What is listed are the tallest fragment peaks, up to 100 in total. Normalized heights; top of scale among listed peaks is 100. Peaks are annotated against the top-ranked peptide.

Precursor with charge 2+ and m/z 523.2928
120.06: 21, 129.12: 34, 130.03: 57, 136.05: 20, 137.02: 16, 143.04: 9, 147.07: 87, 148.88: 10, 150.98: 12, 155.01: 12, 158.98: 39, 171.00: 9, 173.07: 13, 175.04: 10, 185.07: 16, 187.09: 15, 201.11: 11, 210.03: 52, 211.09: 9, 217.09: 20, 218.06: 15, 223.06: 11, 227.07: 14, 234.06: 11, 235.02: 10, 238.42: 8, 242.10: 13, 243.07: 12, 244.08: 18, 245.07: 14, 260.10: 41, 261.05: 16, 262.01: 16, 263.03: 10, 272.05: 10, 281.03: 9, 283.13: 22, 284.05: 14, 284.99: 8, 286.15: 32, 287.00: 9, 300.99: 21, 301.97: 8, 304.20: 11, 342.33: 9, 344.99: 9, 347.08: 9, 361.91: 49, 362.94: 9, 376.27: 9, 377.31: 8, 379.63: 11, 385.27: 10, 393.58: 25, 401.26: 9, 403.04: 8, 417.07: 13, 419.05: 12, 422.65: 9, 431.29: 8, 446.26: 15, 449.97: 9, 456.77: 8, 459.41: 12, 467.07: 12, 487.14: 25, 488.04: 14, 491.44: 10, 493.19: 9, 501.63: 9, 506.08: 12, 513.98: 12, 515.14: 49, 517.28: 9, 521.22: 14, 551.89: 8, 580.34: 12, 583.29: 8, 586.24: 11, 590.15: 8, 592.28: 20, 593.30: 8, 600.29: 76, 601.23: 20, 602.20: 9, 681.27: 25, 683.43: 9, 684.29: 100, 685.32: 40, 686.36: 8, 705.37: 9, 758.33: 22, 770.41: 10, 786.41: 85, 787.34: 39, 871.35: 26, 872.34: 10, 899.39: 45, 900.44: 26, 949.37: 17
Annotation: 147.07 [y1 +K], 260.10 [y2 +I], 446.26 [y3 +W], 244.08 [b2 +SR], 487.14 [b4 +NE], 600.29 [b5 +I], 786.41 [b6 +W], 899.39 [b7 +I], 129.12 [y1-H2O], 130.03 [y1-NH3], 242.10 [y2-H2O], 227.07 [b2-NH3], 158.98 [immonium W], 601.23 [b5 M+1], 787.34 [b6 M+1], 900.44 [b7 M+1]
Hits:
* SRNEIWIK (confidence 0.95)
Modified residues: none | Formula: C47H76N14O13 | Theoretical neutral mass: 1044.5716 Da | Error: -0.6 ppm | Matched intensity: 33% | Bonds covered: 5 of 7 | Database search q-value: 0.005 | Order taken from the database: S1-R2, N3-E4

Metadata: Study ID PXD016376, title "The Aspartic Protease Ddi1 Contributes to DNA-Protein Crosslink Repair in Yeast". The sample analysed here came from Saccharomyces cerevisiae. Sample details: material: chromatin fraction. Digested with trypsin. Which instrument and fragmentation? Orbitrap Fusion and HCD. Fragments were measured at unit resolution, so match them within 0.5 m/z.